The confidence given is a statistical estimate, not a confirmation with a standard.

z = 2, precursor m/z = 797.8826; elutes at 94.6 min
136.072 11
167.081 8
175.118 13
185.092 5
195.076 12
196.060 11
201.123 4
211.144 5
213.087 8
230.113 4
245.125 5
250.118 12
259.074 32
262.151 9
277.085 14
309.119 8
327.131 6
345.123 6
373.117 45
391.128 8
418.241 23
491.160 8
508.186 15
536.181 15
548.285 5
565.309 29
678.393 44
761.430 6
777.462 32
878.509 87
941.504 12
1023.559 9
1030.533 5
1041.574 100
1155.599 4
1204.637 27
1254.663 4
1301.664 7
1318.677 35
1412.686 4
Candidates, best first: {"EM(+15.99)NYYTVLFGVSR": "very high"}
Formula: C72H107N17O22S
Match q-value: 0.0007
Order not fixed by the main ion series: E1-M2, G10-V11
Annotated peaks:
136.072 11 unknown
167.081 8 unknown
175.118 13 y1
185.092 5 unknown
195.076 12 unknown
196.060 11 unknown
201.123 4 internal TV
211.144 5 unknown
213.087 8 b2-CH4SO
230.113 4 unknown
245.125 5 y2-NH3
250.118 12 unknown
259.074 32 b2-H2O
262.151 9 y2
277.085 14 b2
309.119 8 unknown
327.131 6 b3-CH4SO
345.123 6 unknown
373.117 45 b3-H2O
391.128 8 b3
418.241 23 y4
491.160 8 unknown
508.186 15 unknown
536.181 15 b4-H2O
548.285 5 y5-NH3
565.309 29 y5
678.393 44 y6
761.430 6 unknown
777.462 32 y7
878.509 87 y8
941.504 12 unknown
1023.559 9 y9-H2O
1030.533 5 unknown
1041.574 100 y9
1155.599 4 unknown
1204.637 27 y10
1254.663 4 unknown
1301.664 7 unknown
1318.677 35 y11
1412.686 4 unknown

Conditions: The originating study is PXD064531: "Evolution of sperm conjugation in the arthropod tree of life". Protease used: trypsin. The instrument was Orbitrap Fusion Lumos.